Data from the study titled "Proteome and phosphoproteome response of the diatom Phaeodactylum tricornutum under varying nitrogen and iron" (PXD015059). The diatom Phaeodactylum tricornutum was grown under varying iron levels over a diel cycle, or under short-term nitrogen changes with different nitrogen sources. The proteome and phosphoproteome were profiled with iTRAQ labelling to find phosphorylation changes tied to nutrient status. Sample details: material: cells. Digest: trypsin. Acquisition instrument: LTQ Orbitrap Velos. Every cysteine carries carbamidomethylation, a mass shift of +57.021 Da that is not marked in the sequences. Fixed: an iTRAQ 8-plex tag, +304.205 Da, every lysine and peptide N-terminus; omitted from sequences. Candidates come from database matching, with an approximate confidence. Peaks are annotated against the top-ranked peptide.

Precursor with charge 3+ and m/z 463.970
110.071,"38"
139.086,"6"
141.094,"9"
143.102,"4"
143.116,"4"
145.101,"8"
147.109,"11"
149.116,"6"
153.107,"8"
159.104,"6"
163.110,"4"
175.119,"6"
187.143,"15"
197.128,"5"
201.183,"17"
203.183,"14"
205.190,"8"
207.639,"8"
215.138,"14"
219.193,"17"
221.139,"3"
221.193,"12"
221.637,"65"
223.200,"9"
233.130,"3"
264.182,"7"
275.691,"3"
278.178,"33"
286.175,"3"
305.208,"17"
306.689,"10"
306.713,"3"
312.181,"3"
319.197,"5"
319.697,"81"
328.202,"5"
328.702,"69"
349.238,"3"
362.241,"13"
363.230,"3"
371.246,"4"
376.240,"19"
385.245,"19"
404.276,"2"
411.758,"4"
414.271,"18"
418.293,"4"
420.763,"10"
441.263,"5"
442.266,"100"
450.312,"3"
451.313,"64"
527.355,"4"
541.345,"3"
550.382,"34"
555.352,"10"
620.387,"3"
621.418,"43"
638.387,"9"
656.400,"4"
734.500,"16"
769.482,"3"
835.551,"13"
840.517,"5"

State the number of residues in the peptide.
7 residues.

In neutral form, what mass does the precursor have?
Subtract 1.00728 from the m/z and multiply the result by 3: 1388.888 Da.

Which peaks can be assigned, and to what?
* 451.313 = y(1) +K
* 550.382 = y(2) +V
* 275.691 = y(2)++
* 621.418 = y(3) +A
* 734.500 = y(4) +L
* 835.551 = y(5) +T
* 442.266 = b(1) +H
* 221.637 = b(1)++
* 555.352 = b(2) +I
* 278.178 = b(2)++
* 656.400 = b(3) +T
* 328.702 = b(3)++
* 769.482 = b(4) +L
* 385.245 = b(4)++
* 840.517 = b(5) +A
* 420.763 = b(5)++
* 638.387 = b(3)-H2O
* 319.697 = b(3)-H2O++
* 376.240 = b(4)-H2O++
* 411.758 = b(5)-H2O++
* 414.271 = a(1)
* 527.355 = a(2)
* 187.143 = int(IT-CO)
* 197.128 = int(IT-H2O)
* 215.138 = int(IT)
* 286.175 = int(TLA)
* 110.071 = imm(H)
* 305.208 = cleaved tag

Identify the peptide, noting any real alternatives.
HITLAVK
Est. probability: 0.99

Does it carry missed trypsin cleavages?
It has none.